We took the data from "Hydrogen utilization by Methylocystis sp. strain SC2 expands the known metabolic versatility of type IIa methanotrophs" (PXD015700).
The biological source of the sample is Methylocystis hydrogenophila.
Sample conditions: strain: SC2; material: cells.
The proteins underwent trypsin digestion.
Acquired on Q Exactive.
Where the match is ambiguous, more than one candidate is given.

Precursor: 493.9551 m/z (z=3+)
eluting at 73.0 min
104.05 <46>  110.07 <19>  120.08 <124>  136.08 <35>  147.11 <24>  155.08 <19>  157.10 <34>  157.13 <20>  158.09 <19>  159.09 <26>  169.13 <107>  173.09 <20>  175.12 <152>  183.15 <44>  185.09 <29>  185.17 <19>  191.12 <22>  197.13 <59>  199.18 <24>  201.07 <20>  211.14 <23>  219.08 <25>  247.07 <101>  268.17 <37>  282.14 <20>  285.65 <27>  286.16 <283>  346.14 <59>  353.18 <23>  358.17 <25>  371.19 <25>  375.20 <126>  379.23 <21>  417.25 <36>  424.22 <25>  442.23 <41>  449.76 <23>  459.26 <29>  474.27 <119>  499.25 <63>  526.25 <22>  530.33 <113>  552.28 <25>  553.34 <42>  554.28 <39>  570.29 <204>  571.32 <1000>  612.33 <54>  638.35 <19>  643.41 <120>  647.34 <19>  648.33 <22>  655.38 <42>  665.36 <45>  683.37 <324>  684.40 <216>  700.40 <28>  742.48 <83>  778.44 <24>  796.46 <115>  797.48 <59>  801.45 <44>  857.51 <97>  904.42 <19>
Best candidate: APTTAQIIIPVAER (prob. 98%)
Modified residues: none
Molecular formula: C66H114N18O20
Calculated monoisotopic mass: 1478.8457 Da
Mass error: -1.5 ppm
Share of listed intensity explained: 64%
Cleavages seen: 9 of 13
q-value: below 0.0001
From protein: Energy-dependent translational throttle protein EttA (ettA, A0A9W6LTB8)
Position in protein: 300-313
Residues the ladder does not order: A1-T4, A12-E13
Ion assignments:
104.05 <46>(?)  110.07 <19>(?)  120.08 <124>(?)  136.08 <35>(?)  147.11 <24>(?)  155.08 <19>(int TA-H2O)  157.10 <34>(?)  157.13 <20>(?)  158.09 <19>(y1-NH3)  159.09 <26>(?)  169.13 <107>(int PV-CO)  173.09 <20>(int TA)  175.12 <152>(y1)  183.15 <44>(int IP-CO)  185.09 <29>(?)  185.17 <19>(?)  191.12 <22>(?)  197.13 <59>(int PV)  199.18 <24>(?)  201.07 <20>(?)  211.14 <23>(int IP)  219.08 <25>(?)  247.07 <101>(?)  268.17 <37>(int PVA)  282.14 <20>(?)  285.65 <27>(?)  286.16 <283>(y5^2+)  346.14 <59>(?)  353.18 <23>(b4-H2O)  358.17 <25>(y3-NH3)  371.19 <25>(b4)  375.20 <126>(y3)  379.23 <21>(?)  417.25 <36>(?)  424.22 <25>(b5-H2O)  442.23 <41>(b5)  449.76 <23>(?)  459.26 <29>(?)  474.27 <119>(y4)  499.25 <63>(int PTTAQ)  526.25 <22>(?)  530.33 <113>(?)  552.28 <25>(b6-H2O)  553.34 <42>(?)  554.28 <39>(?)  570.29 <204>(b6)  571.32 <1000>(y5)  612.33 <54>(int PTTAQI)  638.35 <19>(?)  643.41 <120>(?)  647.34 <19>(?)  648.33 <22>(?)  655.38 <42>(a7)  665.36 <45>(b7-H2O)  683.37 <324>(b7)  684.40 <216>(?)  700.40 <28>(?)  742.48 <83>(?)  778.44 <24>(b8-H2O)  796.46 <115>(b8)  797.48 <59>(?)  801.45 <44>(?)  857.51 <97>(?)  904.42 <19>(?)
Likely co-fragmented peptide: MDVILLER (2+, m/z 494.78): b2 247.07, b3 346.14, y3 417.25, y4 530.33, y5 643.41, y6 742.48, y7 857.51